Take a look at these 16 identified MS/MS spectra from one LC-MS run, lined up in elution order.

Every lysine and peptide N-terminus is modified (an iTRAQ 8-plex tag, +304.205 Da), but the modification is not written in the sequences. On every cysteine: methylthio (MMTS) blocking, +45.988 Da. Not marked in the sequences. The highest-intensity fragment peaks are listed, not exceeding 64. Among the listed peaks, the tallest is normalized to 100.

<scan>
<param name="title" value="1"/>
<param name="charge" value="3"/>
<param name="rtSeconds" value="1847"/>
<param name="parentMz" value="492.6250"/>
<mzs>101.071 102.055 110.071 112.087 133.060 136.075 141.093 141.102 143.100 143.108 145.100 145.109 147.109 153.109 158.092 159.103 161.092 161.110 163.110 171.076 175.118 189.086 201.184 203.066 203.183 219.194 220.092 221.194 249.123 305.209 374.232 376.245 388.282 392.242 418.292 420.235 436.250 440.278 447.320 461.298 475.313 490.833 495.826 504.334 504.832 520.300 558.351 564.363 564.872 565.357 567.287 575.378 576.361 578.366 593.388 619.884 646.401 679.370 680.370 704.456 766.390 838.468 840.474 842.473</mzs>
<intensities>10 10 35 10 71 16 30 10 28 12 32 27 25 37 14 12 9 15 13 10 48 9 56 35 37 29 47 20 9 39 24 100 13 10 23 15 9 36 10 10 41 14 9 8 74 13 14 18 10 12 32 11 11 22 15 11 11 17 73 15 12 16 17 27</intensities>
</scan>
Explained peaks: y_1 +N (133.060); y_2 +S (220.092); b_1 +A (376.245); b_2 +V (475.313); b_3 +T (576.361); b_4²⁺ +K (504.832); b_5²⁺ +F (578.366); y_2-NH3 (203.066); b_3-H2O (558.351); b_4-H2O²⁺ (495.826); b_6-H2O²⁺ (619.884); a_2 (447.320); cleaved tag (305.209)
Peptide: AVTKFTSN
Chance of being right: 0.99
PTMs: only the fixed ones
Chemical formula: C52[13C]14H110N16[15N]2O19
Precursor mass error: -5.0 ppm
Matched intensity: 32%
Bond coverage: 7 of 7
Order not fixed by the main ion series: none

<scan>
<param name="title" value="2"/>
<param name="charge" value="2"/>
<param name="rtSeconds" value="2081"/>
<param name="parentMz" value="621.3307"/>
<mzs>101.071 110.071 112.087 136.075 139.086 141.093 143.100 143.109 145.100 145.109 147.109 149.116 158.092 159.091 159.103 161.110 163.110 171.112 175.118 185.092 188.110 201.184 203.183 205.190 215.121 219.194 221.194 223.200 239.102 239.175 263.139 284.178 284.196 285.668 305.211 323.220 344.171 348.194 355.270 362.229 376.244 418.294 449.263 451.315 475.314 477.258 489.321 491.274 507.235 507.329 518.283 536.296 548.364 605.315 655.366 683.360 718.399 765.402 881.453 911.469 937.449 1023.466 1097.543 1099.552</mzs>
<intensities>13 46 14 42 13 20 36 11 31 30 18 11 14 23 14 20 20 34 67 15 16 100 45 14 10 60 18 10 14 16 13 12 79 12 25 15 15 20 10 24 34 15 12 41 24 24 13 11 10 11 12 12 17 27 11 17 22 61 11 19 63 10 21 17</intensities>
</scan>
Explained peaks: y_1 +R (175.118); y_6 (765.402); b_1 +G (362.229); b_2 +D (477.258); b_4 +GA (605.315); b_5 +I (718.399); b_6 +Y (881.453); y_1-NH3 (158.092); y_2-NH3 (344.171); y_3-NH3 (507.235); a_2 (449.263); immonium R-NH3 (112.087); immonium Y (136.075); immonium W (159.091); cleaved tag (305.211)
Peptide: GDGAIYWR
Chance of being right: 0.99
PTMs: only the fixed ones
Chemical formula: C50[13C]7H84N15[15N]O15
Precursor mass error: -3.1 ppm
Matched intensity: 26%
Bond coverage: 6 of 7
Order not fixed by the main ion series: G3-A4

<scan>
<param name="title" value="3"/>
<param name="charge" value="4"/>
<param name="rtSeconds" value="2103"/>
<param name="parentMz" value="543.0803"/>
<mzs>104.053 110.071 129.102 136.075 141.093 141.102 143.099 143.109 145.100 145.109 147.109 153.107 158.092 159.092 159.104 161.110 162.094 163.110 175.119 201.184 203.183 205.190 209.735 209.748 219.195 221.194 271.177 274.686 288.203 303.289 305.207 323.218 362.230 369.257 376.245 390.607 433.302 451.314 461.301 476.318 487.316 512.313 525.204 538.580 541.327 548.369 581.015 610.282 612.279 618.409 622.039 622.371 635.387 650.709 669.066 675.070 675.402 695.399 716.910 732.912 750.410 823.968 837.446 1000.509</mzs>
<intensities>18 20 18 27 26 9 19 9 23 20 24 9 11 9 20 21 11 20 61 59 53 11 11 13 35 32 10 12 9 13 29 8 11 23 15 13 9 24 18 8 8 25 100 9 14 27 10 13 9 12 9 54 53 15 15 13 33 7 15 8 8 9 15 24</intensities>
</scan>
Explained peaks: y_1 +R (175.119); y_2 +L (288.203); y_5 +SFI (635.387); y_6 +D (750.410); y_7 +S (837.446); y_8 +Y (1000.509); y_9²⁺ +K (716.910); b_1²⁺ +K (369.257); b_2³⁺ +K (390.607); b_5³⁺ +YSD (512.313); b_6³⁺ +S (541.327); y_1-NH3 (158.092); y_2-NH3 (271.177); parent-H2O⁴⁺ (538.580); immonium Y (136.075)
Peptide: KKYSDSFILR
Chance of being right: 0.90
PTMs: only the fixed ones
Chemical formula: C79[13C]21H165N24[15N]3O25
Precursor mass error: -7.6 ppm
Matched intensity: 25%
Bond coverage: 8 of 9
Order not fixed by the main ion series: F7-I8

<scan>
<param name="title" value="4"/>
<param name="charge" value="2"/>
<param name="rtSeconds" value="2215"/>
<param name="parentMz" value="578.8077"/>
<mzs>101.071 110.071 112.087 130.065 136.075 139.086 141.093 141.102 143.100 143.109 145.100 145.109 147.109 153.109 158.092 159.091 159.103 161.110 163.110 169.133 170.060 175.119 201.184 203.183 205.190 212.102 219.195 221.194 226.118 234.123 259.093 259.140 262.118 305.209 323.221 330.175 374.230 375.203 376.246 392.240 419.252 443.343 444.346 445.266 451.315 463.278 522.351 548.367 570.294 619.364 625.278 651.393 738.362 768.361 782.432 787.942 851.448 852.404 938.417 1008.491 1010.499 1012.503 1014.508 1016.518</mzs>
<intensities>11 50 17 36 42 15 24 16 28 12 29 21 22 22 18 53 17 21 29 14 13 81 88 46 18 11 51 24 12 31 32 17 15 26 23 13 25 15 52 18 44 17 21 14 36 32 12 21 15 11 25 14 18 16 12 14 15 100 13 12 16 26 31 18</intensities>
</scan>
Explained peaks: y_1 +R (175.119); y_5 (625.278); y_6 +I (738.362); b_1 +N (419.252); b_3 +IS (619.364); b_4 +C (768.361); y_1-NH3 (158.092); y_2-NH3 (259.140); parent-NH3²⁺ (570.294); immonium R-NH3 (112.087); cleaved tag (305.209)
Peptide: NISCLTR
Chance of being right: 0.90
PTMs: only the fixed ones
Chemical formula: C40[13C]7H85N14[15N]O14S2
Precursor mass error: -3.3 ppm
Matched intensity: 17%
Bond coverage: 5 of 6
Order not fixed by the main ion series: L5-T6

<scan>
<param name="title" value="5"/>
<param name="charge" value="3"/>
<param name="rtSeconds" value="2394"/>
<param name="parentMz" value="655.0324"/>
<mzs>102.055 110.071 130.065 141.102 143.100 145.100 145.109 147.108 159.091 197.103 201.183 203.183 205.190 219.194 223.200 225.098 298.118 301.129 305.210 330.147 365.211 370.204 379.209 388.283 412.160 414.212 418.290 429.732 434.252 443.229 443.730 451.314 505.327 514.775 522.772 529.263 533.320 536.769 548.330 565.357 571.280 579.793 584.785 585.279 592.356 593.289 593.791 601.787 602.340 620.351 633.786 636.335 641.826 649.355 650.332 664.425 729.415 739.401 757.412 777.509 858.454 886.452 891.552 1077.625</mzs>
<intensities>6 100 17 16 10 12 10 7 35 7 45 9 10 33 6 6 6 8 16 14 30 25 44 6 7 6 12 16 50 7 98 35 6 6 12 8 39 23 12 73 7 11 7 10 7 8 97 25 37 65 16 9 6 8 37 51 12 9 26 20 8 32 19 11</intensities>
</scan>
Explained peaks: y_1 +K (451.314); y_2 +N (565.357); y_3 +V (664.425); y_4 +L (777.509); y_5 +N (891.552); y_6 +W (1077.625); b_1 +E (434.252); b_2 +V (533.320); b_3 +S (620.351); b_4 +H (757.412); b_4²⁺ (379.209); b_5 +E (886.452); b_5²⁺ (443.730); b_6²⁺ +W (536.769); b_7²⁺ +N (593.791); b_8²⁺ +L (650.332); y_2-NH3 (548.330); b_3-H2O (602.340); b_4-H2O (739.401); b_4-H2O²⁺ (370.204); b_7-H2O²⁺ (584.785); b_7-NH3²⁺ (585.279); a_2 (505.327); a_3 (592.356); a_4 (729.415); a_5 (858.454); parent-NH3³⁺ (649.355); internal-SH-CO (197.103); internal-SH (225.098); internal-WN (301.129); internal-WNL (414.212); immonium E (102.055); immonium H (110.071); immonium W (159.091); cleaved tag (305.210)
Peptide: EVSHEWNLVNK
Chance of being right: 0.99
PTMs: only the fixed ones
Chemical formula: C74[13C]14H139N23[15N]2O25
Precursor mass error: -1.6 ppm
Matched intensity: 73%
Bond coverage: 10 of 10
Order not fixed by the main ion series: none

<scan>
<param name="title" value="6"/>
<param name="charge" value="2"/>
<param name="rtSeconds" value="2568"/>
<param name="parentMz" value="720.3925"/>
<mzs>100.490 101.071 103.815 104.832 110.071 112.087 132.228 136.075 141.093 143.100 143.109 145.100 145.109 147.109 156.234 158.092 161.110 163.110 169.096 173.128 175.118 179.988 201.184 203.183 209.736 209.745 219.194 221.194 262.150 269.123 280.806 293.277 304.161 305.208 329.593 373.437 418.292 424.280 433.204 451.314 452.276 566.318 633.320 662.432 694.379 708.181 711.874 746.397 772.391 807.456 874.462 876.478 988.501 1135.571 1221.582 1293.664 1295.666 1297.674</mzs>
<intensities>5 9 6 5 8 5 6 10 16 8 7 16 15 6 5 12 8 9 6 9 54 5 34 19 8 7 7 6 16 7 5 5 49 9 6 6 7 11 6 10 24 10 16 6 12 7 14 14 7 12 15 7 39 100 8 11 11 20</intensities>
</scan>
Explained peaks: y_1 +R (175.118); y_2 +E (304.161); y_3 +E (433.204); y_5 +SI (633.320); y_6 +L (746.397); y_7 +Q (874.462); y_8 +N (988.501); b_1 +F (452.276); b_2 +N (566.318); b_3 +Q (694.379); b_4 +L (807.456); y_1-NH3 (158.092); b_5-H2O (876.478); a_1 (424.280); parent-NH3²⁺ (711.874); immonium Q (101.071); immonium R-NH3 (112.087); cleaved tag (305.208)
Peptide: FNQLSIEER
Chance of being right: 0.99
PTMs: only the fixed ones
Chemical formula: C56[13C]7H102N17[15N]O20
Precursor mass error: -1.3 ppm
Matched intensity: 41%
Bond coverage: 7 of 8
Order not fixed by the main ion series: S5-I6

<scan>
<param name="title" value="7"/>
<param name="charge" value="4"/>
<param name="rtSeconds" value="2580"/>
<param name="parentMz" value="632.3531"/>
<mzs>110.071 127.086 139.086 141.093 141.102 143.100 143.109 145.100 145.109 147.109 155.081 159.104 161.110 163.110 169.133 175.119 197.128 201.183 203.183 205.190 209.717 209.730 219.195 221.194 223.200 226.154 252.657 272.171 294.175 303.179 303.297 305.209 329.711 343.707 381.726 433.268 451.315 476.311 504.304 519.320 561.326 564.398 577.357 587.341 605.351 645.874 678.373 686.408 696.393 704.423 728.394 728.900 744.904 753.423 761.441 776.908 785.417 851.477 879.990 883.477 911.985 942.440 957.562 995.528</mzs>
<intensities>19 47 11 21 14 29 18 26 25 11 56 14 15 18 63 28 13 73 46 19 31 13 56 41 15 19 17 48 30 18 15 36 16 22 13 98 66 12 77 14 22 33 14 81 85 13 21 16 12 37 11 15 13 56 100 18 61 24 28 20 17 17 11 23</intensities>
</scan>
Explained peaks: y_1 +K (451.315); y_2 +L (564.398); y_10²⁺ (728.394); y_11²⁺ +N (785.417); y_13²⁺ +PV (883.477); y_14²⁺ +G (911.985); b_1 +Q (433.268); b_2 +A (504.304); b_3 +T (605.351); b_4 +V (704.423); b_5 +G (761.441); b_7 +PV (957.562); y_10-CH4SO²⁺ (696.393); y_11-NH3²⁺ (776.908); y_13-CH4SO²⁺ (851.477); y_14-CH4SO²⁺ (879.990); b_3-H2O (587.341); b_4-H2O (686.408); a_2 (476.311); a_3 (577.357); cleaved tag (305.209); y_10²⁺ isotope (728.900)
Peptide: QATVGPVNTARPGM[+15.9949]FDLK
Chance of being right: 0.98
PTMs: oxidation on M14
Chemical formula: C97[13C]14H184N30[15N]2O32S
Precursor mass error: -2.1 ppm
Matched intensity: 44%
Bond coverage: 9 of 17
Protein match: ACB domain-containing protein (LOC123088315, A0A3B6I0D2)
Order not fixed by the main ion series: P6-V7, T9-D16

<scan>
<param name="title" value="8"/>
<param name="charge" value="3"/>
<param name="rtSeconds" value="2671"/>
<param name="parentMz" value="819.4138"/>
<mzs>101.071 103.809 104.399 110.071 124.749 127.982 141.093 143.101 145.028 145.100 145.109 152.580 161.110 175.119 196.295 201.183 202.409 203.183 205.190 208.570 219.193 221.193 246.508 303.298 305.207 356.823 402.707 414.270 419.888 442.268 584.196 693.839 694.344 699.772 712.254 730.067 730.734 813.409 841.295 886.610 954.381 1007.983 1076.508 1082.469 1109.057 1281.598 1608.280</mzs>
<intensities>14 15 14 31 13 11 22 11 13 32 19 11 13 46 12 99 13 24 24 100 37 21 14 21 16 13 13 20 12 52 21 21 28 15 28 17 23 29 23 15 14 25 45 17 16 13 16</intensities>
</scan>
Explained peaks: y_1 +R (175.119); y_4 +CME (584.196); y_5 +Q (712.254); y_6 +E (841.295); y_7 +I (954.381); y_8²⁺ +K (693.839); y_14²⁺ (1007.983); b_1 +H (442.268); a_1 (414.270); parent-H2O³⁺ (813.409); immonium Q (101.071); immonium H (110.071); y_8²⁺ isotope (694.344)
Peptide: HTGQNIDKIEQCMER
Chance of being right: 0.99
PTMs: only the fixed ones
Chemical formula: C87[13C]14H170N30[15N]2O32S3
Precursor mass error: -1.5 ppm
Matched intensity: 31%
Bond coverage: 7 of 14
Order not fixed by the main ion series: T2-D7, C12-E14

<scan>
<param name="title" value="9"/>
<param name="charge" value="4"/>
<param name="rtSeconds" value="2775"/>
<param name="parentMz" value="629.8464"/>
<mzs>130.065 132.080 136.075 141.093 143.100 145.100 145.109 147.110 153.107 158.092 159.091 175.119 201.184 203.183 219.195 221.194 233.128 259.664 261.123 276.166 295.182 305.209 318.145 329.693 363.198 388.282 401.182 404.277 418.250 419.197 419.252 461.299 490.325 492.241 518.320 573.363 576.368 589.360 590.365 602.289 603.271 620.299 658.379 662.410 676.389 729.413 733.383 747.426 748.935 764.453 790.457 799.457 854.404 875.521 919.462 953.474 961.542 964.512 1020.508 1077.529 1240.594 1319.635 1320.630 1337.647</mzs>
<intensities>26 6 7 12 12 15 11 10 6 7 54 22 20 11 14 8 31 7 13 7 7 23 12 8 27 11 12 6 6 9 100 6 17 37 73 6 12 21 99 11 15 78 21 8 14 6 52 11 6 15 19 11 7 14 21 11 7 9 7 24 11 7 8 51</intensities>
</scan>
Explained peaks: y_1 +R (175.119); y_2 +T (276.166); y_3 +S (363.198); y_4 +E (492.241); y_5 +Q (620.299); y_6 +L (733.383); y_7 +W (919.462); y_8 +T (1020.508); y_9 +G (1077.529); y_10 +Y (1240.594); y_11 +P (1337.647); y_14²⁺ +SAK (964.512); b_1 +N (419.252); b_2 +V (518.320); b_3 +A (589.360); b_4 +S (676.389); b_5 +A (747.426); b_6²⁺ +K (590.365); b_9²⁺ +PYG (748.935); b_10²⁺ +T (799.457); y_1-NH3 (158.092); y_5-H2O (602.289); y_5-NH3 (603.271); y_11-H2O (1319.635); y_11-NH3 (1320.630); b_4-H2O (658.379); b_5-H2O (729.413); b_10-H2O²⁺ (790.457); a_2 (490.325); internal-PY-CO (233.128); internal-PY (261.123); internal-PYG (318.145); internal-ASAK (662.410); immonium Y (136.075); immonium W (159.091)
Peptide: NVASAKPYGTWLQESTR
Chance of being right: 0.99
PTMs: only the fixed ones
Chemical formula: C98[13C]14H178N30[15N]2O33
Precursor mass error: -3.2 ppm
Matched intensity: 74%
Bond coverage: 16 of 16
Order not fixed by the main ion series: none

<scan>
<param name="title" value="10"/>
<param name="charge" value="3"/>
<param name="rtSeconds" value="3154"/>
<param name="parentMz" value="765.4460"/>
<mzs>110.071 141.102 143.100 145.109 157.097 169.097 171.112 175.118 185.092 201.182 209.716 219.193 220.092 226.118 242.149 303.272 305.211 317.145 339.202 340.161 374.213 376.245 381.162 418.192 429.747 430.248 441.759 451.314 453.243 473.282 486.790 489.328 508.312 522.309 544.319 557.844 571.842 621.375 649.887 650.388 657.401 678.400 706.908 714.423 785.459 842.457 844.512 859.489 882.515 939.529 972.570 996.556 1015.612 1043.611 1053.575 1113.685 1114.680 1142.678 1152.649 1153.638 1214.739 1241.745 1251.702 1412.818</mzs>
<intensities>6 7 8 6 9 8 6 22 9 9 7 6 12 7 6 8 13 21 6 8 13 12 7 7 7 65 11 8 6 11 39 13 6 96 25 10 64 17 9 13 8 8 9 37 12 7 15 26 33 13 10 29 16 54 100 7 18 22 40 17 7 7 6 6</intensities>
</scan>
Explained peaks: y_1 +R (175.118); y_3 +AQ (374.213); y_4 +V (473.282); y_5 +A (544.319); y_6 +L (657.401); y_7 +G (714.423); y_8 +A (785.459); y_9 +P (882.515); y_9²⁺ (441.759); y_10 +G (939.529); y_11 +G (996.556); y_12 +G (1053.575); y_13 +V (1152.649); y_14 +V (1251.702); b_5 (859.489); b_5²⁺ (430.248); b_6 +L (972.570); b_6²⁺ (486.790); b_7 +A (1043.611); b_7²⁺ (522.309); b_8 +V (1142.678); b_8²⁺ (571.842); b_9 +V (1241.745); b_9²⁺ (621.375); b_10²⁺ +G (649.887); b_11²⁺ +G (678.400); b_12 +G (1412.818); b_12²⁺ (706.908); b_5-NH3 (842.457); a_7 (1015.612); a_8 (1114.680); internal-PA-CO (141.102); internal-VG (157.097); internal-PA (169.097); internal-AV (171.112); internal-GPA (226.118); internal-AGL (242.149); internal-PAGL (339.202); cleaved tag (305.211); b_10²⁺ isotope (650.388)
Peptide: SRPVDLAVVGGGPAGLAVAQR
Chance of being right: 0.99
PTMs: only the fixed ones
Chemical formula: C93[13C]7H172N31[15N]O29
Precursor mass error: -0.5 ppm
Matched intensity: 80%
Bond coverage: 15 of 20
Order not fixed by the main ion series: S1-D5, A19-Q20

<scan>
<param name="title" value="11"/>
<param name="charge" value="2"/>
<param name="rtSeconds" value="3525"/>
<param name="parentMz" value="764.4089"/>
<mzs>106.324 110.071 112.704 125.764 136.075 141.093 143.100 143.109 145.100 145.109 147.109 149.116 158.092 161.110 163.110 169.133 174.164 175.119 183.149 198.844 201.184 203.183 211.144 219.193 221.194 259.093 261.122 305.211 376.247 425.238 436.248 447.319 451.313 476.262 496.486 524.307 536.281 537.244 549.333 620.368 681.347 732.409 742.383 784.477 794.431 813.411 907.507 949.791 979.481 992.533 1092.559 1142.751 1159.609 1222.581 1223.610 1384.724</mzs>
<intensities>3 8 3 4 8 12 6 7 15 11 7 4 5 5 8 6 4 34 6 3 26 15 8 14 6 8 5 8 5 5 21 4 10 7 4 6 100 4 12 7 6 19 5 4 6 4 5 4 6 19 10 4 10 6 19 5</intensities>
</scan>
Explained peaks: y_1 +R (175.119); y_4 +PYT (536.281); y_9 (979.481); y_10 +L (1092.559); b_1 +M (436.248); b_2 +L (549.333); b_3 +A (620.368); b_7 (992.533); y_1-NH3 (158.092); immonium Y (136.075); cleaved tag (305.211)
Peptide: MLASLGDPYTR
Chance of being right: 0.95
PTMs: only the fixed ones
Chemical formula: C60[13C]7H110N17[15N]O20S
Precursor mass error: -2.4 ppm
Matched intensity: 40%
Bond coverage: 5 of 10
Order not fixed by the main ion series: S4-D7, P8-T10

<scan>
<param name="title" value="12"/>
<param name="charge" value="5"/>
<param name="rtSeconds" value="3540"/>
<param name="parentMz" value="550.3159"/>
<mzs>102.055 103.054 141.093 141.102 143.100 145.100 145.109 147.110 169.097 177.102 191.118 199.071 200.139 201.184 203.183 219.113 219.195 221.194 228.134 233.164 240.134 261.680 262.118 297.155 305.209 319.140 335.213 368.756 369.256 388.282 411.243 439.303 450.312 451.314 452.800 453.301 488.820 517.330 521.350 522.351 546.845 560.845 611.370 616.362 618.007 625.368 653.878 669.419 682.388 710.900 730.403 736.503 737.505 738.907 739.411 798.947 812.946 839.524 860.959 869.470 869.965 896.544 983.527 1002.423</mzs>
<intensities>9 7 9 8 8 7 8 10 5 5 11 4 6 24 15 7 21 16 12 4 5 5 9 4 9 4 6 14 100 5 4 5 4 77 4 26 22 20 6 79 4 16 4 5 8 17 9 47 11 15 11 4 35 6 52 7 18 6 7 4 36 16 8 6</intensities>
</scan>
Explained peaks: y_1 +K (451.314); y_2 +A (522.351); y_2²⁺ (261.680); y_3 +F (669.419); y_3²⁺ (335.213); y_5 +GL (839.524); y_6 +G (896.544); b_1 +K (737.505); b_1²⁺ (369.256); b_3²⁺ +PA (453.301); b_4²⁺ +A (488.820); b_5²⁺ +G (517.330); b_6²⁺ +S (560.845); b_7²⁺ +E (625.368); b_8²⁺ +G (653.878); b_9²⁺ +G (682.388); b_10²⁺ +G (710.900); b_11²⁺ +G (739.411); b_12²⁺ +F (812.946); b_13²⁺ +N (869.965); b_16²⁺ +LGG (983.527); b_7-H2O²⁺ (616.362); b_11-H2O²⁺ (730.403); b_13-H2O²⁺ (860.959); internal-PA-CO (141.102); internal-PA (169.097); internal-FA-CO (191.118); internal-NL-CO (200.139); internal-FA (219.113); internal-NL (228.134); internal-PAA (240.134); internal-FN (262.118); internal-PAAG (297.155); internal-GFN (319.140); immonium E (102.055); cleaved tag (305.209)
Peptide: KPAAGSEGGGGFNLGGLFAK
Chance of being right: 0.99
PTMs: only the fixed ones
Chemical formula: C103[13C]21H199N32[15N]3O34
Precursor mass error: -3.7 ppm
Matched intensity: 76%
Bond coverage: 18 of 19
Order not fixed by the main ion series: P2-A3

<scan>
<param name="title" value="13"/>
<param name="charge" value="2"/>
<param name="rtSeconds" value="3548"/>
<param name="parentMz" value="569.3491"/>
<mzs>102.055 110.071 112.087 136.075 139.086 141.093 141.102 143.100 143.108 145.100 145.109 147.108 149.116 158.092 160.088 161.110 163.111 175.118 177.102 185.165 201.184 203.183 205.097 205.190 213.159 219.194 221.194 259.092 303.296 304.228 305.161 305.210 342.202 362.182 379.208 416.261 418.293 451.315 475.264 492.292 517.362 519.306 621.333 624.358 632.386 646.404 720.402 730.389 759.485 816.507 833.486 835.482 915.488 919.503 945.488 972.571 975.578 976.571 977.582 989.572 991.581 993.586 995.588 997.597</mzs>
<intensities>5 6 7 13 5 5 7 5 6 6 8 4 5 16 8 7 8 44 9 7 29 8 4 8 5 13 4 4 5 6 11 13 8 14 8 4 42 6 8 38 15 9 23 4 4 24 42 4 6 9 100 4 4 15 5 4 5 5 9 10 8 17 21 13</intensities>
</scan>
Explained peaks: y_1 +R (175.118); y_3 +GF (379.208); y_4 +L (492.292); y_5 +E (621.333); y_6 +V (720.402); b_1 +L (418.293); b_2 +V (517.362); b_3 +E (646.404); b_4 +L (759.485); b_5 +G (816.507); y_1-NH3 (158.092); y_2-NH3 (305.161); y_3-NH3 (362.182); y_4-NH3 (475.264); internal-VEL (342.202); immonium E (102.055); immonium R-NH3 (112.087); cleaved tag (305.210)
Peptide: LVELGFR
Chance of being right: 0.99
PTMs: only the fixed ones
Chemical formula: C46[13C]7H88N13[15N]O13
Precursor mass error: -2.1 ppm
Matched intensity: 43%
Bond coverage: 6 of 6
Order not fixed by the main ion series: none

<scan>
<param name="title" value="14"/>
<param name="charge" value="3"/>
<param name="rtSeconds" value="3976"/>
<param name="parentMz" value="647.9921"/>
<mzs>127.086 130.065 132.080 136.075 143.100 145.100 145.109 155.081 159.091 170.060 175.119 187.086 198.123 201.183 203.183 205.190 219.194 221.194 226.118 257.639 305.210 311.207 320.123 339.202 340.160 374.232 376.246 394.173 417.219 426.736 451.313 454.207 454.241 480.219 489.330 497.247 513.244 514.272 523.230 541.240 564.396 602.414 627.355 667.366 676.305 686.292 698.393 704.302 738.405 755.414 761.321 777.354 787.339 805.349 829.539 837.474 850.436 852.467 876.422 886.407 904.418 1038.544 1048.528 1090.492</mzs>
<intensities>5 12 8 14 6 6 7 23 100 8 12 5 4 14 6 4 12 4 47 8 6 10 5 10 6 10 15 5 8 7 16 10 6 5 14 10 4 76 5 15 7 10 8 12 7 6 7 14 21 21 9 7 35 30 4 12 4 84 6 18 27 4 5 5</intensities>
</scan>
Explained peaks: y_1 +R (175.119); y_5 (417.219); y_6 +P (514.272); y_6²⁺ (257.639); y_7 +L (627.355); y_8 +A (698.393); y_9 +G (755.414); y_10 +P (852.467); y_10²⁺ (426.736); y_11 +W (1038.544); b_1 +C (454.207); b_2 +S (541.240); b_3 +Y (704.302); b_4 +T (805.349); b_5 +V (904.418); b_6 +W (1090.492); y_6-NH3 (497.247); b_2-H2O (523.230); b_3-H2O (686.292); b_4-H2O (787.339); b_5-H2O (886.407); a_2 (513.244); a_3 (676.305); a_4 (777.354); a_5 (876.422); internal-PG-CO (127.086); internal-PG (155.081); internal-PGA (226.118); internal-PGAL (339.202); internal-PGGGA (340.160); immonium Y (136.075); immonium W (159.091); cleaved tag (305.210)
Peptide: CSYTVWPGALPGGGAR
Chance of being right: 0.99
PTMs: only the fixed ones
Chemical formula: C79[13C]7H132N23[15N]O23S2
Precursor mass error: +0.0 ppm
Matched intensity: 71%
Bond coverage: 12 of 15
Order not fixed by the main ion series: G12-A15

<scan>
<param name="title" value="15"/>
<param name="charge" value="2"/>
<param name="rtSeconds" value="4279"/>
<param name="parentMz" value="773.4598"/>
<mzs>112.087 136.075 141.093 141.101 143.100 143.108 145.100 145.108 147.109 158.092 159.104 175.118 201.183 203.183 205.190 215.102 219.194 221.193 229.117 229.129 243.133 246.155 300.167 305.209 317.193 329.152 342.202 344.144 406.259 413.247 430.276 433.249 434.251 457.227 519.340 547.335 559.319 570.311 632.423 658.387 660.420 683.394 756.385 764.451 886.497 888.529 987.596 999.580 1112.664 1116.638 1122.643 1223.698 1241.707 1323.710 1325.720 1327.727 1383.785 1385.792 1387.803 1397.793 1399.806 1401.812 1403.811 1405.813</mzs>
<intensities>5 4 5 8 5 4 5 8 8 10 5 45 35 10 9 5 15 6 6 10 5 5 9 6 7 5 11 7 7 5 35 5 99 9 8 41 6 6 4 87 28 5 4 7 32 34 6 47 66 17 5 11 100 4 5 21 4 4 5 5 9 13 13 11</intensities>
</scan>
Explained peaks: y_1 +R (175.118); y_2 +A (246.155); y_3 +A (317.193); y_4 +L (430.276); y_5 +E (559.319); y_6 +V (658.387); y_8 +ID (886.497); y_9 +I (999.580); y_10 +I (1112.664); b_1 +E (434.251); b_2 +I (547.335); b_3 +I (660.420); b_5 +ID (888.529); b_6 +V (987.596); b_7 +E (1116.638); y_1-NH3 (158.092); y_2-NH3 (229.129); y_3-NH3 (300.167); y_4-NH3 (413.247); y_7-NH3 (756.385); a_1 (406.259); a_2 (519.340); a_3 (632.423); parent-H2O²⁺ (764.451); internal-DV (215.102); internal-ID (229.117); internal-EL (243.133); internal-IID (342.202); internal-DVE (344.144); internal-IDVE (457.227); immonium R-NH3 (112.087)
Peptide: EIIIDVELAAR
Chance of being right: 0.99
PTMs: only the fixed ones
Chemical formula: C62[13C]7H120N17[15N]O21
Precursor mass error: -1.9 ppm
Matched intensity: 65%
Bond coverage: 9 of 10
Order not fixed by the main ion series: I4-D5

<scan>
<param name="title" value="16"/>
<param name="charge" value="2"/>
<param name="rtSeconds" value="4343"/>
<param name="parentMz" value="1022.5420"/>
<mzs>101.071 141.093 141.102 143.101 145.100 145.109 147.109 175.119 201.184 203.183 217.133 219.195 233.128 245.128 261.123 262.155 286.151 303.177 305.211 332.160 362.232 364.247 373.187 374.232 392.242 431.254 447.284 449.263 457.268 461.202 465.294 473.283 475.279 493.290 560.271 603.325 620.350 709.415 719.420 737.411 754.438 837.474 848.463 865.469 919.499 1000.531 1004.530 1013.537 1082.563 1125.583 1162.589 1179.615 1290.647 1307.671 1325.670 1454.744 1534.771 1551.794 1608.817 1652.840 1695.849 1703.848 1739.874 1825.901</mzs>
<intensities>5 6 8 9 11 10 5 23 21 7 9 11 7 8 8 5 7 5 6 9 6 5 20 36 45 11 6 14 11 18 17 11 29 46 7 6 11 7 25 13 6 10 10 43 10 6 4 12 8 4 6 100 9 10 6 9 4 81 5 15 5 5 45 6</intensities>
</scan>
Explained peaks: y_1 +R (175.119); y_2 +Q (303.177); y_4 +GL (473.283); y_5 +F (620.350); y_6 +V (719.420); y_7 +E (848.463); y_8 +A (919.499); y_9 +Y (1082.563); y_10 +P (1179.615); y_11 +Q (1307.671); y_12 +F (1454.744); y_13 +P (1551.794); y_14 +T (1652.840); b_1 +S (392.242); b_2 +T (493.290); b_4 +PF (737.411); b_5 +Q (865.469); b_7 +PY (1125.583); b_9 +AE (1325.670); y_2-NH3 (286.151); y_5-NH3 (603.325); y_10-NH3 (1162.589); y_11-NH3 (1290.647); y_13-NH3 (1534.771); b_2-H2O (475.279); a_1 (364.247); a_2 (465.294); a_4 (709.415); a_5 (837.474); parent-H2O²⁺ (1013.537); internal-PF-CO (217.133); internal-PY-CO (233.128); internal-PF (245.128); internal-PY (261.123); internal-PYA (332.160); internal-PFQ (373.187); internal-PYAE (461.202); internal-PYAEV (560.271); immonium Q (101.071); cleaved tag (305.211)
Peptide: STPFQPYAEVFGLQR
Chance of being right: 0.99
PTMs: only the fixed ones
Chemical formula: C88[13C]7H142N23[15N]O26
Precursor mass error: -1.8 ppm
Matched intensity: 73%
Bond coverage: 13 of 14
Order not fixed by the main ion series: G12-L13

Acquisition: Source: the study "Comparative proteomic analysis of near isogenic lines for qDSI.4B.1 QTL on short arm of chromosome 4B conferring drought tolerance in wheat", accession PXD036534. The sample originates from Triticum aestivum. Proteins were proteolysed with trypsin. Instrument | Q Exactive HF.